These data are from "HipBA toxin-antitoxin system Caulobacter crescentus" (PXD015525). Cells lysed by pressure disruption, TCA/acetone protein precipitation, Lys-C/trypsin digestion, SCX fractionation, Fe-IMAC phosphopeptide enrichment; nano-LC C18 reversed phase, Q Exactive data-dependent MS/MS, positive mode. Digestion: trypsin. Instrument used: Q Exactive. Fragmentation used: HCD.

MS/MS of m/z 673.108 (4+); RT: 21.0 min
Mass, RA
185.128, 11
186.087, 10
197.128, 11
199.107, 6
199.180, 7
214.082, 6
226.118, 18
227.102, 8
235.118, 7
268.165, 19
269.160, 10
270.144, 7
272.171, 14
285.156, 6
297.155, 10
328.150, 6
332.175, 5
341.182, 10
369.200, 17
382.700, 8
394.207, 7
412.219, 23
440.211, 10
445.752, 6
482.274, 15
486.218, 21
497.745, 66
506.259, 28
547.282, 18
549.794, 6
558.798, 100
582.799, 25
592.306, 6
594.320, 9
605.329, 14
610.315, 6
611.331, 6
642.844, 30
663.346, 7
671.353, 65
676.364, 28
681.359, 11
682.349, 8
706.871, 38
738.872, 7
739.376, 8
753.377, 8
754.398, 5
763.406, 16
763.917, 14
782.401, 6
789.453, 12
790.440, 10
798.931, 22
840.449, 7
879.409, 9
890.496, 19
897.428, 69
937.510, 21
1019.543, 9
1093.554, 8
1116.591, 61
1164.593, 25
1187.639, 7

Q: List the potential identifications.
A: TPAAAPTATDPVAIAGPAPETIAVHGHR
Confidence: 0.95

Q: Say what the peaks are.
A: 185.128 (internal AI) | 197.128 (internal PV) | 199.107 (b2) | 226.118 (internal AGP) | 227.102 (internal PE) | 268.165 (internal PVA) | 270.144 (b3) | 297.155 (internal AGPA) | 328.150 (internal PET) | 341.182 (b4) | 369.200 (y3) | 394.207 (b5-18) | 412.219 (b5) | 445.752 (y8^2) | 486.218 (internal PTATD) | 506.259 (y4) | 549.794 (y10-18^2) | 558.798 (y10^2) | 592.306 (b7-18) | 594.320 (y11^2) | 605.329 (y5) | 610.315 (b7) | 642.844 (y12^2) | 663.346 (b8-18) | 671.353 (y13^2) | 676.364 (y6) | 681.359 (b8) | 706.871 (y14^2) | 754.398 (y15-18^2) | 763.406 (y15^2) | 782.401 (b9) | 789.453 (y7) | 798.931 (y16^2) | 879.409 (b10-18) | 890.496 (y8) | 897.428 (b10) | 1019.543 (y9) | 1093.554 (b12) | 1116.591 (y10) | 1164.593 (b13) | 1187.639 (y11)

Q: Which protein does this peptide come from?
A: Zinc-finger domain protein (CCNA_00189, A0A0H3C5C9), residues 4 to 31.